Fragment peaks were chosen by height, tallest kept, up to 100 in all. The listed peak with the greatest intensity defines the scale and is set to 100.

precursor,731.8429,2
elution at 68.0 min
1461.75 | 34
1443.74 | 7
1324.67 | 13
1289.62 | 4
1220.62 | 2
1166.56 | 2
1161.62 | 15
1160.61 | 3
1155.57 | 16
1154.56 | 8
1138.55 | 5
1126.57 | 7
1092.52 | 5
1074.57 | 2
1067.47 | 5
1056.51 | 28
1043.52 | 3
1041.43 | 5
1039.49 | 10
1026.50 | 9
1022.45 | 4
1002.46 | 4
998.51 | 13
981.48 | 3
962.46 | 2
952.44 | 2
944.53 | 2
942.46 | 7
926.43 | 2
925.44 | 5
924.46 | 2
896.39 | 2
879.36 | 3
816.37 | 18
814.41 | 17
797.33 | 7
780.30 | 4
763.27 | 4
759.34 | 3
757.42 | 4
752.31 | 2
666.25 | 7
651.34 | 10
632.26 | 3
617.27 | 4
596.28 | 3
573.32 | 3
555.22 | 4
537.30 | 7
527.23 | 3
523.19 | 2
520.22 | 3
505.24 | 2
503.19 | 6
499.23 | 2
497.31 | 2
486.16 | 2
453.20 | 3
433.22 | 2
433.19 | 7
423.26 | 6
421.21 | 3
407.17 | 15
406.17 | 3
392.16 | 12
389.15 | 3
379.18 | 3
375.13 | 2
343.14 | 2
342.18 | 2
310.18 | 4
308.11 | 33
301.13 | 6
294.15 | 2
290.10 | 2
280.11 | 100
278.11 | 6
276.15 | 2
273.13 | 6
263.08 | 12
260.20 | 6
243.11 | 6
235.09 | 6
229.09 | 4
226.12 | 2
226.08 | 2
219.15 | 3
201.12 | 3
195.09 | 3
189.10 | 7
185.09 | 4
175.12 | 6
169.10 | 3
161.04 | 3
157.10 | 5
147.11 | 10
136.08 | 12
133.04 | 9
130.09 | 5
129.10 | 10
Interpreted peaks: 147.11: y1 +K, 260.20: y2 +I, 423.26: y3 +Y, 537.30: y4 +N, 651.34: y5 +N, 814.41: y6 +Y, 942.46: y7 +Q, 1056.51: y8 +N, 1155.57: y9 +V, 308.11: b2 +C[Carbamidomethyl]F, 407.17: b3 +V, 129.10: y1-H2O, 130.09: y1-NH3, 925.44: y7-NH3, 1039.49: y8-NH3, 1138.55: y9-NH3, 290.10: b2-H2O, 133.04: a1, 280.11: a2, 379.18: a3, 229.09: internal-NN, 243.11: internal-NQ, 278.11: internal-YN, 392.16: internal-YNN, 406.17: internal-NQY, 520.22: internal-NQYN, 555.22: internal-YNNY, 136.08: Imm-Y
Peptide call: C[Carbamidomethyl]FVNQYNNYIK
Confidence in the match: secure, 99%
Mods: carbamidomethylation on C1 | Molecular formula: C66H95N17O19S | Error: +0.1 ppm | Matched intensity: 51% | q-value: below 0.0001 | Precursor neutral mass: 1461.671 Da | Residues the ladder does not order: C1-F2

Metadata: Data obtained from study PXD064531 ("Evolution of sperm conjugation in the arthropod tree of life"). Enzyme used for proteolysis: trypsin. MS used: Orbitrap Fusion Lumos.